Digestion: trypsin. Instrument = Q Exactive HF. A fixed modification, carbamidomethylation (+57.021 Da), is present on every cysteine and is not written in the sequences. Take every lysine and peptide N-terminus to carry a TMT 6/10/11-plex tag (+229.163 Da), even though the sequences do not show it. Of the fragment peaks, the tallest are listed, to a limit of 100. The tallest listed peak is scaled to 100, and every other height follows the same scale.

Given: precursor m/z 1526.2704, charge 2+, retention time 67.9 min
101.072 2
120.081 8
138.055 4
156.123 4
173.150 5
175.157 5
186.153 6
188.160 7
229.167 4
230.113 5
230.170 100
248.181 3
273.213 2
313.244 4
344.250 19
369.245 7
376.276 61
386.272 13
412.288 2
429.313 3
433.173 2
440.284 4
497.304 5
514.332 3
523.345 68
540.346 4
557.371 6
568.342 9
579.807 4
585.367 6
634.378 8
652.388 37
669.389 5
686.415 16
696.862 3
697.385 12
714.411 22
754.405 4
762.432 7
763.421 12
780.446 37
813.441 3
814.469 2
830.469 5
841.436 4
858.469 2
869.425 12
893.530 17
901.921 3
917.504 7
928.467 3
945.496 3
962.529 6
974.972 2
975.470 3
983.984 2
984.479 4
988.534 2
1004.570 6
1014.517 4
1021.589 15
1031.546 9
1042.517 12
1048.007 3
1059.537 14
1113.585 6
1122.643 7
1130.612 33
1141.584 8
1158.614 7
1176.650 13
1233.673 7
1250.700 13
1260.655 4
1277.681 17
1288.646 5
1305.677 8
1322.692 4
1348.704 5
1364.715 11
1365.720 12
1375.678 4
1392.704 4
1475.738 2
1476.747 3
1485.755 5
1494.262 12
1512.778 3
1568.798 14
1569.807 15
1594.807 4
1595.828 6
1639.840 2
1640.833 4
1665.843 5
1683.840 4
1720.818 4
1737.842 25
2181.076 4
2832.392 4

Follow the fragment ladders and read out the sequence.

The neutral mass calculated from the precursor m/z 1526.2704 and charge 2+ is 3050.526 Da.

The y series goes from the C-terminus, and its starting value is water plus a proton (19.018):
y1 376.276: +357.258 = K(+229.16)
y2 523.345: +147.069 = F
y3 652.388: +129.043 = E
y4 780.446: +128.058 = Q
y5 893.530: +113.084 = L/I
y6 1021.589: +128.059 = Q
y7 1122.643: +101.054 = T
y8 1250.700: +128.057 = Q
y9 1365.720: +115.020 = D
y10 1512.778: +147.058 = F
Step from the last y ion to MH+: 1538.76 = a gap of unknown composition

The b series is read from the N-terminus and starts from a proton (1.007):
b1 386.272: +385.265 = R with the terminal +229.16
b ion 514.332: +128.060 = a gap consistent with Q, or A + G
b ion 585.367: +71.035 = A
b ion 714.411: +129.044 = E
b ion 858.469: +144.058 = a gap consistent with G + S
b ion 945.496: +87.027 = S
b ion 1059.537: +114.041 = N
b ion 1158.614: +99.077 = V
b ion 1305.677: +147.063 = F
b ion 1392.704: +87.027 = S

Across the two ladders, b 1392.704 to the complement of y 1512.778: 147.06 = M(+15.99)

These steps get as far as R[128.060]AE[144.058]SNVFSM[+15.9949]FDQTQLQEFK, leaving the gaps open. Read L as L or I.

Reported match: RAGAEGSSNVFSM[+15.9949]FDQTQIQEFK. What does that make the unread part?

AG accounts for the 128.060 gap (calc. 128.059).
GS accounts for the 144.058 gap (calc. 144.053).
Whole peptide: calculated 3050.517 Da, measured 3050.526.

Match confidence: 0.99
Assignments: 101.072 (imm. Q), 120.081 (imm. F), 230.113 (internal QT), 230.170 (tag ion), 376.276 (y1), 386.272 (b1), 429.313 (a2), 440.284 (b2-NH3), 497.304 (b3-NH3), 514.332 (b3), 523.345 (y2), 557.371 (a4), 568.342 (b4-NH3), 585.367 (b4), 634.378 (y3-H2O), 652.388 (y3), 686.415 (a5), 696.862 (b12++), 697.385 (b5-NH3), 714.411 (b5), 754.405 (b6-NH3), 762.432 (y4-H2O), 763.421 (y4-NH3), 780.446 (y4), 830.469 (a7), 841.436 (b7-NH3), 858.469 (b7), 893.530 (y5), 917.504 (a8), 928.467 (b8-NH3), 945.496 (b8), 1004.570 (y6-NH3), 1021.589 (y6), 1031.546 (a9), 1042.517 (b9-NH3), 1059.537 (b9), 1122.643 (y7), 1130.612 (a10), 1141.584 (b10-NH3), 1158.614 (b10), 1233.673 (y8-NH3), 1250.700 (y8), 1277.681 (a11), 1288.646 (b11-NH3), 1305.677 (b11), 1348.704 (y9-NH3), 1364.715 (a12), 1365.720 (y9), 1375.678 (b12-NH3), 1392.704 (b12), 1475.738 (b13-CH4SO), 1476.747 (b13-CH4SO M+1), 1494.262 (prec-CH4SO++), 1512.778 (y10), 1595.828 (y11-CH4SO), 1737.842 (b15-CH4SO)